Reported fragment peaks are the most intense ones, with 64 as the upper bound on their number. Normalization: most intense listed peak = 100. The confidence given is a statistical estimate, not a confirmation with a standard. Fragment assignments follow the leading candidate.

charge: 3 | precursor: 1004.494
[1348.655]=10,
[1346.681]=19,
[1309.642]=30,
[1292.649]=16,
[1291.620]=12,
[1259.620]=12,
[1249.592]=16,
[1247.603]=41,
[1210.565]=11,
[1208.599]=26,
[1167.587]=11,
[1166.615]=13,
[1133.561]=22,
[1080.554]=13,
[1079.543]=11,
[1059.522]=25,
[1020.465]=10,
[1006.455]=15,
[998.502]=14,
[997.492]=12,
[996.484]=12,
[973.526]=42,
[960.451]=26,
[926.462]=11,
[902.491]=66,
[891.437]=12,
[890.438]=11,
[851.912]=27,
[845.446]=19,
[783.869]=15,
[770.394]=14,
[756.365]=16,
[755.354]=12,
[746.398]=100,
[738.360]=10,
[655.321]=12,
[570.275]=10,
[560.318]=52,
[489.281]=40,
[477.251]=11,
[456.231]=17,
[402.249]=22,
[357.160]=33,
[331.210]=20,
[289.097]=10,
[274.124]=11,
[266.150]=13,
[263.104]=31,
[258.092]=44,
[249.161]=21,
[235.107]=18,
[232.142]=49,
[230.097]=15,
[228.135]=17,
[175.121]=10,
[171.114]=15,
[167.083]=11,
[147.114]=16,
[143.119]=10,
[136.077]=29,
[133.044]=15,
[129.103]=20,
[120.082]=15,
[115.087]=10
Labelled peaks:
y1	175.12
y2	232.14
y3	331.21
y4	402.25
y5	489.28
y6	560.32
y7	746.40
y9	902.49
y10	973.53
y11	1133.56
y12	1247.60
y13	1346.68
y16 2+	851.91
b2	171.11
b3	228.14
b11	1079.54
b12	1208.60
b13	1309.64
b13 2+	655.32
b15 2+	783.87
b13-H2O	1291.62
a2	143.12
int PC[Carbamidomethyl]-CO	230.10
int PC[Carbamidomethyl]	258.09
int C[Carbamidomethyl]AG	289.10
int PC[Carbamidomethyl]V	357.16
int PC[Carbamidomethyl]VV	456.23
int PC[Carbamidomethyl]VVN	570.28
imm. C(cam)	133.04
b11 13C	1080.55
Candidate peptides:
#1 VAGVETQHGSIQ[Deamidated]TPC[Carbamidomethyl]VVNC[Carbamidomethyl]AGVWASAVGR 0.60
#2 VAGVETQ[Deamidated]HGSIQTPC[Carbamidomethyl]VVNC[Carbamidomethyl]AGVWASAVGR 0.40
From protein: Sarcosine dehydrogenase, mitochondrial (SARDH, Q9UL12); Location: 252-280; Species: Homo sapiens; Precursor neutral mass: 3010.460 Da

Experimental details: Sample species: Homo sapiens. Sample details: method: Q Exactive, LC-MS/MS. Enzyme used for proteolysis: trypsin. Fragmented using HCD.